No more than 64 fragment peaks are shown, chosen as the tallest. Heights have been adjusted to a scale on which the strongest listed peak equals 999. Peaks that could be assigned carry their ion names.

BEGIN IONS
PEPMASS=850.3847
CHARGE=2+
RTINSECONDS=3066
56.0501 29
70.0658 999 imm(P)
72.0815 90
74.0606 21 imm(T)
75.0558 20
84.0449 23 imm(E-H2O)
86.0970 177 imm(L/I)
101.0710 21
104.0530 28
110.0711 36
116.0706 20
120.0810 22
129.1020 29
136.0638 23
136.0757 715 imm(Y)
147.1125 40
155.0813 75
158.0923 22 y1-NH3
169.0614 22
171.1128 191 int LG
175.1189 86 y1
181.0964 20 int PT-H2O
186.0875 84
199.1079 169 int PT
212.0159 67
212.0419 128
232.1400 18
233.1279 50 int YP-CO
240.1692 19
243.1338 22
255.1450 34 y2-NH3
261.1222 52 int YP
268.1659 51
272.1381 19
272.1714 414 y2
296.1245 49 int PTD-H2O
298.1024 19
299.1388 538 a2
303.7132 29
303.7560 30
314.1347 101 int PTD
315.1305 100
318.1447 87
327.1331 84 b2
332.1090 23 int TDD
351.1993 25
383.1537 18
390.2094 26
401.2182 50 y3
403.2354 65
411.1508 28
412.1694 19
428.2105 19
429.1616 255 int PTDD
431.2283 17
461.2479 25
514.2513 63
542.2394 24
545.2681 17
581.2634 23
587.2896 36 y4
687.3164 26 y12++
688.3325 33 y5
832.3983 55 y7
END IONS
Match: YYPTDDLGSTWEPR
ID confidence: 99%
Other contenders: none close
Mods: none | Calculated monoisotopic mass: 1698.7526 Da | Bonds covered: 7 of 13 | Source protein: Elongation factor G (fusA, A0A3F3HA15) | Position in protein: 194-207 | Specificity: one end was not made by the enzyme | Order taken from the database: P3-L7, G8-S9

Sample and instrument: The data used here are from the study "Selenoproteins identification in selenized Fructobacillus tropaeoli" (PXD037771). Species of origin: Fructobacillus tropaeoli. Conditions of this sample: strain: CRL 2034; material: cell-free extract; medium: MRSf; time: 24 h growth; extract: size-exclusion chromatography selenium peak fraction, trypsin digest. For digestion, trypsin was used. Precursors were fragmented using HCD; instrument: Q Exactive HF.